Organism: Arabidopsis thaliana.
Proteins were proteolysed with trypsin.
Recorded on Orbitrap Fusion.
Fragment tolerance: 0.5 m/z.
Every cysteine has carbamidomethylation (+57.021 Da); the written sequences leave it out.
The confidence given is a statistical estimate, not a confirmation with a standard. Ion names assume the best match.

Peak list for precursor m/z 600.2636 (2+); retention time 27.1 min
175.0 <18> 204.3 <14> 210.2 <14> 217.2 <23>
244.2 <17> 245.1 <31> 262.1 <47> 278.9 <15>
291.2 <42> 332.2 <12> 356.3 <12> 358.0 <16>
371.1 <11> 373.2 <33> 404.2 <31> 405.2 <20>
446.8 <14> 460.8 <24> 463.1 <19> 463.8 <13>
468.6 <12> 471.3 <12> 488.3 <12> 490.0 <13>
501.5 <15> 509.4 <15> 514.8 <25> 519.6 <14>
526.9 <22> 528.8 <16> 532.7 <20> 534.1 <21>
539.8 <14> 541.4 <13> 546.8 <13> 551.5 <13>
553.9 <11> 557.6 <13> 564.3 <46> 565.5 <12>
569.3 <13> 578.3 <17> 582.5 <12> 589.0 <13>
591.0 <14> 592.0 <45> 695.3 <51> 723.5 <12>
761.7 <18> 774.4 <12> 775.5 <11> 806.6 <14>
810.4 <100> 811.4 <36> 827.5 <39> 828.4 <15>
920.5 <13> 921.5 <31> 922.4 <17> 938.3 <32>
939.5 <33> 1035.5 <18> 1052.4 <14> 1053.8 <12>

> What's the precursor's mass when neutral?
Computed: 1198.513 Da. Method: (m/z − 1.00728) × 2.

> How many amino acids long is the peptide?
10 residues long.

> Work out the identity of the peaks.
* 245.1 = b(2)-17
* 262.1 = b(2)
* 291.2 = y(3)
* 373.2 = b(3)-17
* 404.2 = y(4)
* 488.3 = b(4)-17
* 526.9 = y(9)(2+)
* 564.3 = y(5)
* 565.5 = y(5) iso1
* 695.3 = y(6)
* 810.4 = y(7)
* 811.4 = y(7) iso1
* 938.3 = y(8)
* 1052.4 = y(9)

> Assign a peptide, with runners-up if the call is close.
FNQDMCLSGK 99%